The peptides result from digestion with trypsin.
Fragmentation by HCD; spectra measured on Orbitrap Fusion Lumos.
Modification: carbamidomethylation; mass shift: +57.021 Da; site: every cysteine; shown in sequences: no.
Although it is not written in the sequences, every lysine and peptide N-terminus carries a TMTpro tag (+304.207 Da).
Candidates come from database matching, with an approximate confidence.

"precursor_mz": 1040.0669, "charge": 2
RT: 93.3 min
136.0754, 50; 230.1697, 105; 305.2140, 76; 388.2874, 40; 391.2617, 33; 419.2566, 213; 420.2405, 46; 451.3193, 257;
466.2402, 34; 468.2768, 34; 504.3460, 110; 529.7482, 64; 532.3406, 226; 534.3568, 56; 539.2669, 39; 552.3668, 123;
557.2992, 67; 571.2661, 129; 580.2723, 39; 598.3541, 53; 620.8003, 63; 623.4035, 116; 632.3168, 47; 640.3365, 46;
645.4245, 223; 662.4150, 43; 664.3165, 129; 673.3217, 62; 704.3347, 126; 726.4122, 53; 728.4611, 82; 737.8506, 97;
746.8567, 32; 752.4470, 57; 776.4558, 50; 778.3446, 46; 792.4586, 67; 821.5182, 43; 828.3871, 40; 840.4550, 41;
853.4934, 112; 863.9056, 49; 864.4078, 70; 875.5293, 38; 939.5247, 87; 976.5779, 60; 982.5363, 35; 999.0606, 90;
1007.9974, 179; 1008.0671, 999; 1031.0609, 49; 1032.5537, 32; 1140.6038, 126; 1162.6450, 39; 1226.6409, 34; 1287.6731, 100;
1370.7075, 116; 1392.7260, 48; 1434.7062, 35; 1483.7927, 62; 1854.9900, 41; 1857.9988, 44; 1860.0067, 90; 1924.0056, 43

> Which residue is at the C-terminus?
The residue is lysine (K).

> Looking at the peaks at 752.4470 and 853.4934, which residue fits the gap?
Peak-to-peak difference 101.0464; matches threonine (T), residue mass 101.0477.

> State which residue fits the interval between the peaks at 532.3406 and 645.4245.
The residue mass of leucine or isoleucine (L/I) is 113.0841, which matches the gap of 113.0839.

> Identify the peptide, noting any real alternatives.
NILM[Oxidation]FTGETEATK
Match confidence: 99%

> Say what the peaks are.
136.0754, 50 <?>; 230.1697, 105 <?>; 305.2140, 76 <cleaved tag>; 388.2874, 40 <?>; 391.2617, 33 <a1>; 419.2566, 213 <b1>; 420.2405, 46 <?>; 451.3193, 257 <y1>;
466.2402, 34 <?>; 468.2768, 34 <?>; 504.3460, 110 <a2>; 529.7482, 64 <?>; 532.3406, 226 <b2>; 534.3568, 56 <y2-H2O>; 539.2669, 39 <?>; 552.3668, 123 <y2>;
557.2992, 67 <?>; 571.2661, 129 <?>; 580.2723, 39 <?>; 598.3541, 53 <?>; 620.8003, 63 <?>; 623.4035, 116 <y3>; 632.3168, 47 <?>; 640.3365, 46 <?>;
645.4245, 223 <b3>; 662.4150, 43 <?>; 664.3165, 129 <?>; 673.3217, 62 <?>; 704.3347, 126 <?>; 726.4122, 53 <?>; 728.4611, 82 <b4-CH4SO>; 737.8506, 97 <?>;
746.8567, 32 <?>; 752.4470, 57 <y4>; 776.4558, 50 <?>; 778.3446, 46 <?>; 792.4586, 67 <b4>; 821.5182, 43 <?>; 828.3871, 40 <?>; 840.4550, 41 <?>;
853.4934, 112 <y5>; 863.9056, 49 <?>; 864.4078, 70 <?>; 875.5293, 38 <b5-CH4SO>; 939.5247, 87 <b5>; 976.5779, 60 <b6-CH4SO>; 982.5363, 35 <y6>; 999.0606, 90 <?>;
1007.9974, 179 <?>; 1008.0671, 999 <parent-CH4SO++>; 1031.0609, 49 <parent-H2O++>; 1032.5537, 32 <?>; 1140.6038, 126 <y8>; 1162.6450, 39 <b8-CH4SO>; 1226.6409, 34 <b8>; 1287.6731, 100 <y9>;
1370.7075, 116 <y10-CH4SO>; 1392.7260, 48 <b10-CH4SO>; 1434.7062, 35 <y10>; 1483.7927, 62 <y11-CH4SO>; 1854.9900, 41 <?>; 1857.9988, 44 <?>; 1860.0067, 90 <?>; 1924.0056, 43 <?>

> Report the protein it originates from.
RNA polymerase-associated protein CTR9 homolog (CTR9, Q6PD62), residues 887 to 899.

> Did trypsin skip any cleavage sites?
Zero.